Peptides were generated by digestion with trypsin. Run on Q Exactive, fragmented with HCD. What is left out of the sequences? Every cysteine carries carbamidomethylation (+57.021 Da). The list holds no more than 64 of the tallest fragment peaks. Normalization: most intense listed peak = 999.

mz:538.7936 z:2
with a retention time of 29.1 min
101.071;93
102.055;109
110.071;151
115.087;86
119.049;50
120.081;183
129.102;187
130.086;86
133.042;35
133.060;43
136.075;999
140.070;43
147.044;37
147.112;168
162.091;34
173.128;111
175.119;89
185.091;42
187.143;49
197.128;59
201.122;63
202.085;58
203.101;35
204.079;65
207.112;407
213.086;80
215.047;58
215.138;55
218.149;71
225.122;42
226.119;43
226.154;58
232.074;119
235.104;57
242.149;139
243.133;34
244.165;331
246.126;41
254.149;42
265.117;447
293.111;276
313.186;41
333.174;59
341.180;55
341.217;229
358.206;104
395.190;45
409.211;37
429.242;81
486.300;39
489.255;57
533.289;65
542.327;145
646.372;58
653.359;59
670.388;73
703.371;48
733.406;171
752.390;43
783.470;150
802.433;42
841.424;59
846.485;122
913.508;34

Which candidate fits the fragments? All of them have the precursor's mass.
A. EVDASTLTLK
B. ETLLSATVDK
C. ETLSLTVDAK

It's C: ETLSLTVDAK.

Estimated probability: 99%
Fragment assignments: 147.11 -> y1, 218.15 -> y2, 333.17 -> y3, 533.29 -> y5, 646.37 -> y6, 733.41 -> y7, 846.49 -> y8, 129.10 -> y1-H2O, 130.09 -> y1-NH3, 201.12 -> y2-NH3, 213.09 -> b2-H2O, 841.42 -> b8-H2O, 102.06 -> a1, 203.10 -> a2
Probably co-isolated: YELQLANPK [z=2] - 244.17 -> y2, 293.11 -> b2, 358.21 -> y3, 429.24 -> y4, 542.33 -> y5, 670.39 -> y6, 783.47 -> y7